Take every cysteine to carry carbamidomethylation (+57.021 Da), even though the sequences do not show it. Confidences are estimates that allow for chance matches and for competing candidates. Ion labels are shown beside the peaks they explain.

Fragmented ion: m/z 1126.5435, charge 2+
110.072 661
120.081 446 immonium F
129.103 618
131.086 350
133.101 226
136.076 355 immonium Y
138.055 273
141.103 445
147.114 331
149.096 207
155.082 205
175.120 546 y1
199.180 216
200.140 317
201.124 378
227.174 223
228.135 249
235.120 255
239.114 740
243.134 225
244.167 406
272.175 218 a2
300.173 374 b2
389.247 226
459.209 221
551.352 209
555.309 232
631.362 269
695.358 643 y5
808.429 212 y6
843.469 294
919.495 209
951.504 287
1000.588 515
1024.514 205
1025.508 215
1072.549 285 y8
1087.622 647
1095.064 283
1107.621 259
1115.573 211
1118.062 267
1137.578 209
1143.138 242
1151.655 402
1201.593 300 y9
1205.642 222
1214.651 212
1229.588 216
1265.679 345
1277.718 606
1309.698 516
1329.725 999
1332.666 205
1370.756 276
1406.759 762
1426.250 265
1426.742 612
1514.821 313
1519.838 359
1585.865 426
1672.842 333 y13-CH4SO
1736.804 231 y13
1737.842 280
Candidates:
  IWSEPFYQETYLPYM(+15.99)IR (prob. 90%)
Modifications: oxidation on M15; Formula: C108H150N22O29S; Monoisotopic mass: 2251.0660 Da; Precursor mass error: +2.9 ppm; Explained intensity: 18%; Cleavages seen: 7 of 16; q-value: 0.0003; Source protein: DNA-dependent protein kinase catalytic subunit (PRKDC, P78527); Observed mass: 2251.072 Da

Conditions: Sample from Homo sapiens. Sample details: material: integrin adhesion complexes from keratinocytes; time: 72 h culture; extract: DTBP-crosslinked integrin adhesion complex isolation, in-gel trypsin digestion. Proteins were digested with trypsin. Tandem mass spectra were obtained on Q Exactive HF.